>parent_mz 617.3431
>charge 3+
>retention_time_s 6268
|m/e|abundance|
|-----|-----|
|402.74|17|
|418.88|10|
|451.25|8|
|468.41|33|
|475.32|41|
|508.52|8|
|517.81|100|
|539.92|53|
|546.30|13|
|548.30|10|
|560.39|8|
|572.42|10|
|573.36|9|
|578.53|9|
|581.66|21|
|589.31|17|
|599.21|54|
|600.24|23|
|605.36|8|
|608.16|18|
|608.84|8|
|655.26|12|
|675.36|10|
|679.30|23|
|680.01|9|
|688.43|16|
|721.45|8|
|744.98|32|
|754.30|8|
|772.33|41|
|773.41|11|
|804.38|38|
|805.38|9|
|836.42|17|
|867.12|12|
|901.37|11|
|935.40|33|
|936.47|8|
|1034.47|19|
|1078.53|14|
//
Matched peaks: 675.36 y(6) | 772.33 y(7) +P | 901.37 y(8) +E | 451.25 y(8) 2+ | 721.45 b(4) | 836.42 b(5) +D | 418.88 b(5) 2+ | 1078.53 b(7) +LE | 539.92 b(7) 2+ | 688.43 b(10) 2+ +PTV | 744.98 b(11) 2+ +I | 867.12 b(13) 2+ +DE | 754.30 y(7)-H2O | 475.32 b(2) or y(4) | 679.30 b(10)-H2O 2+ or y(12)-H2O 2+ | 773.41 y(7) isotope
Sequences that fit:
1. [TMTpro]-AVFVDLEPTVIDEV (good)
Formula: C79[13C]7H137N15[15N]2O27 | Calculated monoisotopic mass: 1849.0045 Da | Explained intensity: 39% | Peptide ends: one end was not made by the enzyme

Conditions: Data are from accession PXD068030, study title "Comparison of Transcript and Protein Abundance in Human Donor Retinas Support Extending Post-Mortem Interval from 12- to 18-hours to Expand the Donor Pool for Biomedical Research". The sample was prepared from Homo sapiens. Experimental condition: material: retina (macular punch inferior to fovea); mixed in multiplex: post-mortem interval 12 h and 18 h, 7 donors; fraction: high pH fraction 21% acetonitrile. Enzymatic digestion was performed using trypsin. Instrument: Orbitrap Eclipse (fragmentation by CID). Fragments were measured at unit resolution, so match them within 0.5 m/z.